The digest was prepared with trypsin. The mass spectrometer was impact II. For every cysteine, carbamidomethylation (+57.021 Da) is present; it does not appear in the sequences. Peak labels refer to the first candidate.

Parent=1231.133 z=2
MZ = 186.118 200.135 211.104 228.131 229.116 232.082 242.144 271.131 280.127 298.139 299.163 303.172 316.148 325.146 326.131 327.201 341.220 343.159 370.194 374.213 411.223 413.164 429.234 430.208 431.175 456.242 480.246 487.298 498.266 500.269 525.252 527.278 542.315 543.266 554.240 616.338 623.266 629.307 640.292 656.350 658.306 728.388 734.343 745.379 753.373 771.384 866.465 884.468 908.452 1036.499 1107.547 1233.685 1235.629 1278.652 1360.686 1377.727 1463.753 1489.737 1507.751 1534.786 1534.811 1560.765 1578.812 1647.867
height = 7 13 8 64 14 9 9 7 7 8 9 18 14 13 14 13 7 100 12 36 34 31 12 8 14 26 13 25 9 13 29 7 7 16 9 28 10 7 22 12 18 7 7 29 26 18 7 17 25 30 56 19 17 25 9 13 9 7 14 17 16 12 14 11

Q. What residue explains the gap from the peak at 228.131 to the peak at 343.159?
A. Measured gap 115.028 versus residue mass 115.027: a match to aspartate (D).

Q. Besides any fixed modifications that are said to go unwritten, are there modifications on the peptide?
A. Negative.

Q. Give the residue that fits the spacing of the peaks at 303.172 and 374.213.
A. The peaks are 71.041 apart, matching alanine (A) with residue mass 71.037.

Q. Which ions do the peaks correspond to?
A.
mz,ion
303.172,y2
374.213,y3
487.298,y4
616.338,y5
745.379,y6
1036.499,y8
1107.547,y9
1235.629,y10
1463.753,y12
228.131,b2
343.159,b3
456.242,b4
1560.765,y13-H2O
211.104,b2-NH3
325.146,b3-H2O
326.131,b3-NH3
640.292,b6-NH3
753.373,b7-NH3
866.465,b8-NH3
200.135,a2
229.116,int(LD)
429.234,int(SIID)

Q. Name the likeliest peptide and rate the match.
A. NLDLNSIIDEVKAQYEEIAQR, high